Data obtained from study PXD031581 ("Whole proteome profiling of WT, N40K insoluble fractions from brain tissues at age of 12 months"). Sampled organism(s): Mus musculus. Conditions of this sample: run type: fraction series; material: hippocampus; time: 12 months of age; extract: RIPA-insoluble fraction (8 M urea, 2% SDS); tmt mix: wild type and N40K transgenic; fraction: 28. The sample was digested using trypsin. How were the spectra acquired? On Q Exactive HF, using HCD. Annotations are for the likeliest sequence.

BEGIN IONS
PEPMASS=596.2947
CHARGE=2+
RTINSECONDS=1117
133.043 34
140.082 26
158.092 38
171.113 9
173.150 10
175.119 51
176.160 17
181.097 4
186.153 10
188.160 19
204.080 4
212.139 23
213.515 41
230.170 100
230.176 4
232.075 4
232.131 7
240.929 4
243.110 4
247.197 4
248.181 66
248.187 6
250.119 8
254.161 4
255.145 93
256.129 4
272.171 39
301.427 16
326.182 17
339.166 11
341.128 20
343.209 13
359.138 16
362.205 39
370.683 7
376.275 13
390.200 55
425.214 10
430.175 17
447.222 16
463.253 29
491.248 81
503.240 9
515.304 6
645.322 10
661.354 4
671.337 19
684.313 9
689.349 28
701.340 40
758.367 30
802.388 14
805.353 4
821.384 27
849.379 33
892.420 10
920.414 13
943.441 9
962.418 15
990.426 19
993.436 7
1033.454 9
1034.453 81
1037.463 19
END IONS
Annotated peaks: 175.119 -> y1; 272.171 -> y2; 343.209 -> y3; 503.240 -> y4; 701.340 -> y6; 802.388 -> y7; 390.200 -> b1; 491.248 -> b2; 689.349 -> b4; 849.379 -> b5; 920.414 -> b6; 158.092 -> y1-NH3; 254.161 -> y2-H2O; 255.145 -> y2-NH3; 326.182 -> y3-NH3; 684.313 -> y6-NH3; 671.337 -> b4-H2O; 362.205 -> a1; 463.253 -> a2; 661.354 -> a4; 821.384 -> a5; 892.420 -> a6; 204.080 -> C(+57.02)A-CO internal; 232.075 -> C(+57.02)A internal; 341.128 -> PTC(+57.02)-H2O internal; 359.138 -> PTC(+57.02) internal; 430.175 -> PTC(+57.02)A internal; 133.043 -> imm. C(cam); 230.170 -> intact tag
Proposed peptide: (+229.16)-C(+57.02)TPTC(+57.02)APR [confident, 99%]
Modified residues: a TMT 6/10/11-plex tag on the N-terminus, carbamidomethylation on C1 and carbamidomethylation on C5 | Theoretical neutral mass: 1190.5739 Da | Precursor mass error: +0.8 ppm | Residues the ladder does not order: P3-T4